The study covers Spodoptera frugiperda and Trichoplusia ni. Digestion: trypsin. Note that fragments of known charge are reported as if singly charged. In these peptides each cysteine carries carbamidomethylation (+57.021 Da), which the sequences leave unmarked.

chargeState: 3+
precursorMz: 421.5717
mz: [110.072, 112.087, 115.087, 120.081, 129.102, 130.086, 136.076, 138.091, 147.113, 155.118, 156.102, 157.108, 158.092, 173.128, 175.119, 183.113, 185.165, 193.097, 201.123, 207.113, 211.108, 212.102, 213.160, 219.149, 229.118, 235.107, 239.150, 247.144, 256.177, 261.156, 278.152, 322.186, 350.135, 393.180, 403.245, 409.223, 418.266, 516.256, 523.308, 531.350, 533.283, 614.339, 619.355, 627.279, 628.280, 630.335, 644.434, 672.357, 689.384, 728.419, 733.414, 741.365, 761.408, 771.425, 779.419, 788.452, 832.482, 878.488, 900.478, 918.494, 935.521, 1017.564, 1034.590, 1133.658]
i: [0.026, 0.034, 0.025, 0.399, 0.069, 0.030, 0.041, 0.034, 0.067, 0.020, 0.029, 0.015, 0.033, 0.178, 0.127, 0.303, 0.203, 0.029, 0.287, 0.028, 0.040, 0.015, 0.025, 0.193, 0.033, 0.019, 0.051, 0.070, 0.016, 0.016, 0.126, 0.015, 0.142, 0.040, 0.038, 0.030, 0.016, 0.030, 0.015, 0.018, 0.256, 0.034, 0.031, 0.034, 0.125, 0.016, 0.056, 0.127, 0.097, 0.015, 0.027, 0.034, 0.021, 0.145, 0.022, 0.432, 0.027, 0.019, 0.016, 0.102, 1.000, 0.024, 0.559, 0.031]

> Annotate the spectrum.
175.119 y1
322.186 y2
533.283 y4
689.384 y5
788.452 y6
935.521 y7
1034.590 y8
1133.658 y9
229.118 b2
157.108 y1-18
158.092 y1-17
516.256 y4-17
672.357 y5-17
771.425 y6-17
918.494 y7-17
1017.564 y8-17
211.108 b2-18
201.123 a2
212.102 internal PN
219.149 internal VF-28
247.144 internal VF
256.177 internal VR
403.245 internal FVR
112.087 Imm-R-17
120.081 Imm-F

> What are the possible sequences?
  EVVFVRPNFR (prob. 0.99)